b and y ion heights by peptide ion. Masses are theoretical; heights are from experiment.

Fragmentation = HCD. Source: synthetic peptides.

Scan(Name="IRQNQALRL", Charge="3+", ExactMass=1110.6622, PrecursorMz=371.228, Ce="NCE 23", mzs=[132.102,201.147,236.666,256.651,270.192,288.203,300.695,320.680,356.198,398.251,401.287,412.741,472.324,490.791,499.796,512.294,600.383,640.353,711.390], intensities=[2,2,2,19,11,27,1,18,3,11,100,2,86,1,24,30,6,9,1], assignment=["y1","y3++","y4++","b4++","b2","y2","y5++","b5++","b6++","b3","y3","b7++","y4","b8++","y8++","b4","y5","b5","b6"])

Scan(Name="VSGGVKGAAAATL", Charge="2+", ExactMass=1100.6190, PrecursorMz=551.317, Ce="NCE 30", mzs=[132.102,187.108,233.150,244.129,301.151,304.187,364.208,375.224,399.727,400.219,435.246,485.769,528.314,585.336,656.373,702.414,727.410,798.447,858.504,869.484,915.526,970.532,1002.558], intensities=[26,18,100,3,10,5,3,1,20,15,12,24,5,2,8,5,23,52,1,86,10,15,6], assignment=["y1","b2","y2","b3","b4","y3","b9++","y4","b10++","b5","b11++","b12++","b6","b7","b8","y8","b9","b10","y10","b11","y11","b12","y12"])

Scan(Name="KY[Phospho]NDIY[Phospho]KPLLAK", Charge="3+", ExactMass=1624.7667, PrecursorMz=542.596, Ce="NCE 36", mzs=[147.113,218.150,271.189,331.234,372.132,444.318,456.751,486.175,541.371,601.202,648.277,669.466,714.286,912.495,957.315,1085.410], intensities=[83,52,10,33,38,19,10,21,94,100,19,21,35,25,33,8], assignment=["y1","y2","y5++","y3","b2","y4","y7++","b3","y5","b4","b9++","y6","b5","y7","b6","b7"])

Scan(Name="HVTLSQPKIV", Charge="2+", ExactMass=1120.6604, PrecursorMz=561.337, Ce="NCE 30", mzs=[118.086,231.170,237.135,338.182,359.265,446.256,451.266,456.318,502.798,538.298,666.357,671.409,784.493,885.540,891.505,984.609], intensities=[8,17,97,8,7,13,12,43,100,10,75,6,6,57,21,13], assignment=["y1","y2","b2","b3","y3","b8++","b4","y4","b9++","b5","b6","y6","y7","y8","b8","y9"])

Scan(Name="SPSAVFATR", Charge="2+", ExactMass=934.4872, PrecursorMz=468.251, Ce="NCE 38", mzs=[175.119,185.092,272.124,276.167,343.161,347.204,424.735,442.230,494.272,593.341,664.378,751.410,761.383,848.462], intensities=[28,50,13,7,8,22,6,2,76,49,47,100,6,4], assignment=["y1","b2","b3","y2","b4","y3","y8++","b5","y4","y5","y6","y7","b8","y8"])

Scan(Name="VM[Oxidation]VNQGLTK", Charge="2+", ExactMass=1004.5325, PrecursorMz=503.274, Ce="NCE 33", mzs=[147.113,247.111,248.160,346.180,361.245,418.266,453.739,460.222,546.325,645.302,660.367,759.436,906.471], intensities=[24,49,26,4,6,21,7,1,16,1,57,100,22], assignment=["y1","b2","y2","b3","y3","y4","y8++","b4","y5","b6","y6","y7","y8"])

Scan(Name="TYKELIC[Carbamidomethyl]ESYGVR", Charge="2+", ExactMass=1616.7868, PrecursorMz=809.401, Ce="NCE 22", mzs=[175.119,265.118,331.209,393.213,494.272,522.256,581.304,635.340,677.345,710.347,748.424,758.877,870.377,908.455,983.461,1037.497,1096.546,1124.529,1225.588,1287.593,1353.683,1443.682], intensities=[13,7,10,18,9,28,17,34,100,12,47,10,69,7,49,12,38,5,46,6,9,9], assignment=["y1","b2","y3","b3","y4","b4","y5","b5","y11++","y6","b6","y12++","y7","b7","y8","b8","y9","b9","y10","b10","y11","b12"])

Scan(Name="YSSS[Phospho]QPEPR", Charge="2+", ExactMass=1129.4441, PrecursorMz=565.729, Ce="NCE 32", mzs=[175.119,249.637,251.103,272.172,338.135,401.214,484.198,498.267,626.326,793.324,880.356,967.388], intensities=[3,4,30,54,1,4,2,100,13,6,7,15], assignment=["y1","y4++","b2","y2","b3","y3","y8++","y4","y5","y6","y7","y8"])

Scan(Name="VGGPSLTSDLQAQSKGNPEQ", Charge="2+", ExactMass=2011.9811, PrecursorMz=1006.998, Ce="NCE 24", mzs=[147.076,276.119,373.172,487.215,511.287,544.236,612.335,672.331,699.367,759.363,814.394,820.916,869.442,887.422,900.442,927.478,928.953,933.963,957.464,958.459,1055.537,1086.517,1126.574,1199.601,1254.632,1314.628,1341.664,1401.661,1469.759,1502.708,1526.781,1615.792,1640.824], intensities=[6,2,100,4,15,5,5,6,2,16,6,5,3,9,10,5,12,17,4,17,6,8,4,5,4,4,1,10,3,14,1,3,21], assignment=["y1","y2","y3","y4","b6","y5","b7","y6","b8","y7","b9","b17++","b18++","y8","y17++","b10","y18++","b19++","y19++","y9","b11","y10","b12","y11","b13","y12","b14","y13","b15","y14","b16","y15","b17"])